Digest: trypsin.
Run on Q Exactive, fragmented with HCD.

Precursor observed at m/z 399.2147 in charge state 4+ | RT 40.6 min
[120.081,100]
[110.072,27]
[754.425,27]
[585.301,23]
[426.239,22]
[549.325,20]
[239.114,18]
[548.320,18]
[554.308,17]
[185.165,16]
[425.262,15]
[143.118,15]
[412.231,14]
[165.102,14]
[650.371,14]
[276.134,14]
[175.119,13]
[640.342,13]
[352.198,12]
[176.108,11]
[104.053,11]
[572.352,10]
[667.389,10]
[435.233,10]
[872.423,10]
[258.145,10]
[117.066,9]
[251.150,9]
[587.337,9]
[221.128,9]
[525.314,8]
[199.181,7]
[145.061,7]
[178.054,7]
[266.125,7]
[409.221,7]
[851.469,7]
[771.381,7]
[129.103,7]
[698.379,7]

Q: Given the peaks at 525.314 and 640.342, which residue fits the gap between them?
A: Taking the difference yields 115.028, in agreement with aspartate (D), residue mass 115.027.

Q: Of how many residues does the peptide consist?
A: Number of residues: 14.

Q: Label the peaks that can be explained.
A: 104.05 -> immonium M, 110.07 -> immonium H, 117.07 -> a2, 129.10 -> y1-H2O, 145.06 -> b2, 258.15 -> b3, 412.23 -> y3, 525.31 -> y4, 640.34 -> y5, 771.38 -> y6, 872.42 -> y7

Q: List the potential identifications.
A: SGLTHIITMDLHQK
Confidence in the match: confident

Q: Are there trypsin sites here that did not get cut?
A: No.

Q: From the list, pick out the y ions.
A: y3, y4, y5, y6 and y7.

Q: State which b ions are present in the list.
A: b2 and b3.